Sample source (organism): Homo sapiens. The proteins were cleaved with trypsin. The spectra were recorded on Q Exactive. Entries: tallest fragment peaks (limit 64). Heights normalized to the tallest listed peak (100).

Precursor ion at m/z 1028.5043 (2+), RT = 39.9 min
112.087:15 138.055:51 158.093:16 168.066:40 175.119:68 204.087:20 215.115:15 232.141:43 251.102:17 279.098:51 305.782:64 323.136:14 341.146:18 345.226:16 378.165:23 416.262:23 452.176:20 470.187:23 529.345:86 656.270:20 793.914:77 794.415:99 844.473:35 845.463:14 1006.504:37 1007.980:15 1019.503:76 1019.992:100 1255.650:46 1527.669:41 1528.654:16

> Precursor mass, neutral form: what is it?
Using (m/z − 1.00728) × 2, the mass is 2054.994 Da.

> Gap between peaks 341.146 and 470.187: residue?
Difference 129.041, in line with glutamate (E) (residue mass 129.043).

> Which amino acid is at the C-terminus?
That is arginine (R).

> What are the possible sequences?
(-17.03)-QQTEWQSGQRWELALGR
Confidence: 0.99

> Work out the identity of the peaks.
y1 (175.119), y2 (232.141), y3 (345.226), y4 (416.262), y5 (529.345), y7 (844.473), y13++ (793.914), b3 (341.146), b4 (470.187), b5 (656.270), b12 (1527.669), y1-NH3 (158.093), y2-NH3 (215.115), y11-NH3 (1255.650), b3-H2O (323.136), b4-H2O (452.176), prec-H2O++ (1019.503), prec-NH3++ (1019.992), imm(R-NH3) (112.087), y13++ isotope (794.415)

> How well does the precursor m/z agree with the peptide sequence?
m/z (calc) = 1028.5034; error = +0.9 ppm.

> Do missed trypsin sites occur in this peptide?
1, located after R10.